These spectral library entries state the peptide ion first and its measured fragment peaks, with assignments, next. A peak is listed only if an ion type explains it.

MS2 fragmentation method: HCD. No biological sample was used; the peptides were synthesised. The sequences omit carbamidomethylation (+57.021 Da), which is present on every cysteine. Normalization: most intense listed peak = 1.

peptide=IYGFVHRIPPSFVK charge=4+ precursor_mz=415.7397
{120.081, 0.38} "immonium F"
{129.102, 0.35} "y1-H2O"
{130.087, 0.17} "y1-NH3"
{136.076, 1.00} "immonium Y"
{147.113, 0.35} "y1"
{177.102, 0.11} "int GF-CO"
{193.097, 0.07} "int YG-CO"
{205.097, 0.06} "int GF"
{221.092, 0.15} "int YG"
{246.181, 0.12} "y2"
{249.160, 0.28} "a2"
{337.697, 0.22} "y6^2+"
{368.157, 0.07} "int YGF"
{394.239, 0.06} "y7^2+"
{437.239, 0.19} "b7^2+"
{442.927, 0.06} "y11^3+"
{461.934, 0.29} "y12^3+"
{472.291, 0.08} "y8^2+"
{480.284, 0.10} "y4"
{493.787, 0.08} "b8^2+"
{516.289, 0.63} "y13^3+"
{540.820, 0.45} "y9^2+"
{577.334, 0.24} "y5"
{590.354, 0.40} "y10^2+"
{663.887, 0.39} "y11^2+"
{674.387, 0.40} "y6"
{683.397, 0.08} "y12-H2O^2+"
{692.398, 0.94} "y12^2+"
{873.470, 0.09} "b7"
P(correct): 99%

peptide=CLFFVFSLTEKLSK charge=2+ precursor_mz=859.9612
{120.080, 0.16} "immonium F"
{129.102, 0.42} "y1-H2O"
{147.113, 0.13} "y1"
{234.145, 0.10} "y2"
{246.127, 1.00} "a2"
{274.122, 0.93} "b2"
{393.196, 0.12} "a3"
{408.227, 0.12} "int LFF"
{421.190, 0.79} "b3"
{475.328, 0.15} "y4"
{568.260, 0.19} "b4"
{604.367, 0.11} "y5"
{705.411, 0.16} "y6"
{850.955, 0.20} "p-H2O^2+"
{905.539, 0.26} "y8"
{1052.599, 0.48} "y9"
{1151.668, 0.38} "y10"
{1298.744, 0.29} "y11"
{1445.804, 0.27} "y12"
P(correct): 99%